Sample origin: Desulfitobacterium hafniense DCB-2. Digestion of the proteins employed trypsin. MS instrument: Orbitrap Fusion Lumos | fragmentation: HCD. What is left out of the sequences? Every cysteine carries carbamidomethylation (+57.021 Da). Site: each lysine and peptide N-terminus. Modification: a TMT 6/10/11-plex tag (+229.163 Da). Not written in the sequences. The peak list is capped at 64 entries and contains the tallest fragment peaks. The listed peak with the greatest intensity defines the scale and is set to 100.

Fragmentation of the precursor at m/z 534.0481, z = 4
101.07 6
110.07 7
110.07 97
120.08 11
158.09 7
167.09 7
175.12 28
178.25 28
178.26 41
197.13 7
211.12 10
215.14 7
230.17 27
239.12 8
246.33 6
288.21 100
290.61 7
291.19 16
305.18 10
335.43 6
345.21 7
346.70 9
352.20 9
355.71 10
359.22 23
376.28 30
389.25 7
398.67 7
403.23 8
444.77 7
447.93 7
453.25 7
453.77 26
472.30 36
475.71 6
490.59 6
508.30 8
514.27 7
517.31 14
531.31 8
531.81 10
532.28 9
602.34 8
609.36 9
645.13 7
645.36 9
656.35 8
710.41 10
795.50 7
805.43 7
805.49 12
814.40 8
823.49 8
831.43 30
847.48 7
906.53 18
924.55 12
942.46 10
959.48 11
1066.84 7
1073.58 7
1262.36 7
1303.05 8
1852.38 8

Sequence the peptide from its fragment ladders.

Taking the precursor at m/z 534.0481 with its charge of 4+, we get a neutral mass of 2132.163 Da.

Stepping through the y ions from the C-terminus, beginning from water plus a proton (19.018):
y1 175.12: +156.10 = R
y2 288.21: +113.09 = L/I
y3 403.23: +115.02 = D
y4 532.28: +129.05 = E
y5 645.36: +113.08 = L/I
y ion 831.43: +186.07 = possibly W, or A + D, or E + G (order not shown)
y ion 959.48: +128.05 = Q
MH+ - last y ion: 1173.69 = an unresolved gap

b series | from N-terminus | start H+ (1.007):
b1 359.22: +358.21 = E with the terminal +229.16
b2 472.30: +113.08 = L/I
b3 609.36: +137.06 = H
b4 710.41: +101.05 = T
b5 823.49: +113.08 = L/I
b6 924.55: +101.06 = T

Given the precursor mass, the b ion at 924.55 and the y ion at 959.48 break bonds that are 250.15 apart: possibly H + L/I (order not shown)

Together the steps give ELHTLT{250.15}Q{186.07}LEDLR, with each open stretch written as its mass. Mass does not tell L from I, so L stands for either.

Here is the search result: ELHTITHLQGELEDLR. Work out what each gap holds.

The gap of 250.15 is HL, calculated 250.143.
The gap of 186.07 is GE, calculated 186.064.
The whole peptide comes to 2132.143 Da, against 2132.163 measured.

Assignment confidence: confident, 99%
Assigned peaks: 101.07 is immonium Q | 110.07 is immonium H | 158.09 is y1-NH3 | 175.12 is y1 | 197.13 is internal-TI-H2O | 211.12 is internal-HT-CO | 215.14 is internal-TI | 230.17 is whole tag | 239.12 is internal-HT | 288.21 is y2 | 305.18 is b3++ | 346.70 is b4-H2O++ | 352.20 is internal-LHT | 355.71 is b4++ | 359.22 is b1 | 403.23 is y3 | 453.25 is internal-HTIT | 453.77 is b6-H2O++ | 472.30 is b2 | 514.27 is y4-H2O | 531.31 is b7++ | 532.28 is y4 | 609.36 is b3 | 645.36 is y5 | 710.41 is b4 | 795.50 is a5 | 805.49 is b5-H2O | 814.40 is y7-NH3 | 823.49 is b5 | 831.43 is y7 | 906.53 is b6-H2O | 924.55 is b6 | 942.46 is y8-NH3 | 959.48 is y8